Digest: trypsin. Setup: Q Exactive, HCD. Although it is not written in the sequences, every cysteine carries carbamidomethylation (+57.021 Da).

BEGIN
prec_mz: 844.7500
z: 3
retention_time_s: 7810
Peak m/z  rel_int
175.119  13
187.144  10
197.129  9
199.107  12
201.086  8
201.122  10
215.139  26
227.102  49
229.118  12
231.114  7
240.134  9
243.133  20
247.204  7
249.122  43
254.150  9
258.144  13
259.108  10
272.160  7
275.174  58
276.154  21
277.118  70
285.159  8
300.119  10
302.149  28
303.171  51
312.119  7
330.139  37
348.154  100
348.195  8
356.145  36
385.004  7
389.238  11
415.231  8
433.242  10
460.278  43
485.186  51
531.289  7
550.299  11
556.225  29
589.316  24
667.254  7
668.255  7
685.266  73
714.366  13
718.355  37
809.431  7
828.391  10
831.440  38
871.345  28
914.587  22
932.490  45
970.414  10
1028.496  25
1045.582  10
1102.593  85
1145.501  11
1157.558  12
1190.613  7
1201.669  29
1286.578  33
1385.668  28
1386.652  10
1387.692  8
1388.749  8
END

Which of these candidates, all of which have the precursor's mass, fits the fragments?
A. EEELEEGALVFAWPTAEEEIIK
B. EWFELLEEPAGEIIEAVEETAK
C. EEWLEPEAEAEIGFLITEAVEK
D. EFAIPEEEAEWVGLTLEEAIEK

D; EFAIPEEEAEWVGLTLEEAIEK.

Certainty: confident, 99%
Explained peaks: 348.154 b3, 1102.593 y10, 685.266 int(PEEEAE), 277.118 b2, 485.186 int(PEEE), 227.102 int(PE), 932.490 y8, 249.122 a2, 460.278 y4, 831.440 y7, 718.355 y6, 330.139 b3-H2O, 356.145 int(PEE), 556.225 int(PEEEA), 1201.669 y11, 215.139 int(LT), 589.316 y5, 276.154 y2, 243.133 int(LE), 258.144 y2-H2O, 199.107 int(PE-CO), 1145.501 b10, 389.238 y3, 187.144 int(LT-CO), 259.108 b2-H2O, 1045.582 y9, 254.150 int(GLT-H2O), 197.129 int(LT-H2O), 201.086 int(EA), 272.160 int(GLT)